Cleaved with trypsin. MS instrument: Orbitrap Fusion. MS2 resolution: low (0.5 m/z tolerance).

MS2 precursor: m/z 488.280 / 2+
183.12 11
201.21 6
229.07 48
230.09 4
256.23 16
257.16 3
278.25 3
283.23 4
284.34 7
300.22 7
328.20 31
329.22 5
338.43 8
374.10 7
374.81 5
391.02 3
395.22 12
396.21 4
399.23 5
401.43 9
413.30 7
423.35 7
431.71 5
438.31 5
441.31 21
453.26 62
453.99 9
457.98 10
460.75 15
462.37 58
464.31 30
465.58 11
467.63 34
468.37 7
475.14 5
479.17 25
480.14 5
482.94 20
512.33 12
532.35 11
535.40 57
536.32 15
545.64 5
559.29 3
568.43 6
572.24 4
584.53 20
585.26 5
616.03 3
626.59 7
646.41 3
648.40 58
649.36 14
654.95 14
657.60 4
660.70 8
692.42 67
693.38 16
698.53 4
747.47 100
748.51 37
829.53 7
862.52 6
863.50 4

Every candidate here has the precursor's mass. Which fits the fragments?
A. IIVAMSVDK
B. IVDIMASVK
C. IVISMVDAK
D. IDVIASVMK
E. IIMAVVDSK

D; IDVIASVMK. Match counts for b and y ions: 4 for A, 8 for B, 4 for C, 14 for D and 4 for E.

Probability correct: 99%
Identified fragments:
mz,ion
747.47,y7+
648.40,y6+
535.40,y5+
229.07,b2+
748.51,y7+ M+1
328.20,b3+
464.31,y4+
479.17,precursor-H2O++
441.31,b4+
536.32,y5+ M+1
649.36,y6+ M+1
512.33,b5+
413.30,a4+
829.53,b8+
300.22,a3+
862.52,y8+
201.21,a2+
698.53,b7+
863.50,y8+ M+1
278.25,y2+